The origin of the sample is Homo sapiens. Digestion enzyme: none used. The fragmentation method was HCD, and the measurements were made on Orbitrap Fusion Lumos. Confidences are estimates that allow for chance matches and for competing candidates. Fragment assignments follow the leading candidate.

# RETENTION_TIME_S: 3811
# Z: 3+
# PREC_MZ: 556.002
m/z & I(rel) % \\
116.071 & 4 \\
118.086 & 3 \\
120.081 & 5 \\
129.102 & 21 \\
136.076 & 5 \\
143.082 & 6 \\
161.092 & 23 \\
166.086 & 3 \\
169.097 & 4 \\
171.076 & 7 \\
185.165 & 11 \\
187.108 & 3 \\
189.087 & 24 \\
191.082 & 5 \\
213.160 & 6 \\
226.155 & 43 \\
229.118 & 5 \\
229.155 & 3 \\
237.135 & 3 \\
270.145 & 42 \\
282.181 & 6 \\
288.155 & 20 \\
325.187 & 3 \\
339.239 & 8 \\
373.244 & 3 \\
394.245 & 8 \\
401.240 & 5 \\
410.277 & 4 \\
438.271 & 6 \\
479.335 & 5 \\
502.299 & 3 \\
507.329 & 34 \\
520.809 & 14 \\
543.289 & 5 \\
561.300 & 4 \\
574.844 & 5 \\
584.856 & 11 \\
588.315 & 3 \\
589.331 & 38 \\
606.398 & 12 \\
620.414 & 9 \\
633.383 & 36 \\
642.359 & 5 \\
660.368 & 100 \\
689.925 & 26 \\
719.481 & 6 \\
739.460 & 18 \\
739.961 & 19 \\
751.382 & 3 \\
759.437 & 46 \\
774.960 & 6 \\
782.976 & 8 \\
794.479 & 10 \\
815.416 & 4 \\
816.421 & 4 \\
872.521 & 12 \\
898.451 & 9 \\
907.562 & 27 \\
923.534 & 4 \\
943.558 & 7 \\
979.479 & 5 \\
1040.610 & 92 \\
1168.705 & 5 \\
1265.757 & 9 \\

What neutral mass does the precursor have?
Evaluating 3 × (m/z − 1.00728) gives 1664.984 Da.

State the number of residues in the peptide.
Peptide length = 16 residues.

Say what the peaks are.
| m/z | ion |
|---|---|
| 118.086 | y1 +V |
| 502.299 | y4 +RVE |
| 589.331 | y5 +S |
| 660.368 | y6 +A |
| 759.437 | y7 +V |
| 872.521 | y8 +L |
| 943.558 | y9 +A |
| 1040.610 | y10 +P |
| 520.809 | y10²⁺ |
| 1168.705 | y11 +K |
| 584.856 | y11²⁺ |
| 1265.757 | y12 +P |
| 633.383 | y12²⁺ |
| 689.925 | y13²⁺ +L |
| 739.460 | y14²⁺ +V |
| 782.976 | y15²⁺ +S |
| 189.087 | b2 +TS |
| 288.155 | b3 +V |
| 401.240 | b4 +L |
| 794.479 | b8 |
| 907.562 | b9 +L |
| 774.960 | b15²⁺ |
| 229.118 | y2-H2O |
| 642.359 | y6-H2O |
| 171.076 | b2-H2O |
| 270.145 | b3-H2O |
| 161.092 | a2 |
| 373.244 | a4 |
| 169.097 | int PA |
| 185.165 | int VL-CO |
| 187.108 | int SV |
| 213.160 | int VL |
| 226.155 | int PK |
| 282.181 | int PAL |
| 339.239 | int LPK |
| 394.245 | int PKPA |
| 410.277 | int KPAL |
| 507.329 | int PKPAL |
| 606.398 | int PKPALV |
| 739.961 | y14²⁺+i |

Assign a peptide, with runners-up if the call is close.
TSVLPKPALVASRVEV
Match confidence: 99%
Could also be: nothing close